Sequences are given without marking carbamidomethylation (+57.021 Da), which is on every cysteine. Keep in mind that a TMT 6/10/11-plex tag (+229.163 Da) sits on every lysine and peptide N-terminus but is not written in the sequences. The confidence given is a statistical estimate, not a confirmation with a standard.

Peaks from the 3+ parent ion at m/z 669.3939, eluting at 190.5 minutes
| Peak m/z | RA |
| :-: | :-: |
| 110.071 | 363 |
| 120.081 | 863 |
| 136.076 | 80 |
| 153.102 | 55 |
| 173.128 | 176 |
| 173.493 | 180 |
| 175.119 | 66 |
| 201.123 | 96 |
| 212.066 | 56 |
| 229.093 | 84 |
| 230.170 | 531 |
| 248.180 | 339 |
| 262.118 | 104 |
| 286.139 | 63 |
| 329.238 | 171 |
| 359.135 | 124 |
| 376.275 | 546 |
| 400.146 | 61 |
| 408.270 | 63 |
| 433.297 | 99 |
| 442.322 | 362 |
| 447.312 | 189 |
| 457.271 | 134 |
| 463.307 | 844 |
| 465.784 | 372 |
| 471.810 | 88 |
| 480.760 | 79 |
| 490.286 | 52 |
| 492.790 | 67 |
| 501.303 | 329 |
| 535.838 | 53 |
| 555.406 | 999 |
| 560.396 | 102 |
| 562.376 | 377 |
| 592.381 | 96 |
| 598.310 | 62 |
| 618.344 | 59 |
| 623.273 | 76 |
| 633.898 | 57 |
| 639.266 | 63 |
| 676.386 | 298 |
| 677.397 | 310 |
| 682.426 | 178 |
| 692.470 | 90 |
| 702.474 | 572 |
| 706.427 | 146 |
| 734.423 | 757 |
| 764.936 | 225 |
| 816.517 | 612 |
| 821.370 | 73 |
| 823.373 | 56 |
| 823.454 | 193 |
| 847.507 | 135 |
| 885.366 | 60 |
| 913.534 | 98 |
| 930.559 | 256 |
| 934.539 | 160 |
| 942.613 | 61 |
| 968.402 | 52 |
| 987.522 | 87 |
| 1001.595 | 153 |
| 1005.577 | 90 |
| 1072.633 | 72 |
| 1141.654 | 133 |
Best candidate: VLLFNNAASLGDVSK 99%
Theoretical neutral mass: 2005.1614 Da; Precursor error: -0.7 ppm; Intensity explained: 64%; Precursor neutral mass: 2005.160 Da; Order taken from the database: none
Fragment ions:
ion	m/z
immonium F	120.081
int. SL-CO	173.128
int. SL	201.123
int. NN	229.093
tag ion	230.170
int. FN	262.118
int. LGD	286.139
b1	329.238
y1	376.275
b2	442.322
y2	463.307
b3	555.406
y3	562.376
y4	677.397
b4	702.474
y5	734.423
b5	816.517
y6	847.507
b6-NH3	913.534
b6	930.559
y7	934.539
b7	1001.595
y8	1005.577
b8	1072.633
b9-H2O	1141.654

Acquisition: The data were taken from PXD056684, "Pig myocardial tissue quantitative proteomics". Origin (species): Sus scrofa domesticus. The study asks how low cumulative doses of doxorubicin affect the myocardium of pigs with pre-existing left ventricular pressure overload from aortic banding. Sixteen pigs were split into control, doxorubicin, banding and banding plus doxorubicin groups, and the heart tissue was analysed by TMT10plex quantitative proteomics, with groups mixed within each multiplex run. Myocardial proteins were digested with trypsin on 30K filters and labelled with TMT10plex. Peptides were separated on a 50 cm C18 nano-column with a 300 min gradient and analysed on an Orbitrap Fusion by DDA with HCD fragmentation. Sample conditions: strain: Large White; material: myocardial tissue. Protease: trypsin. MS/MS on Orbitrap Fusion, fragmentation by HCD.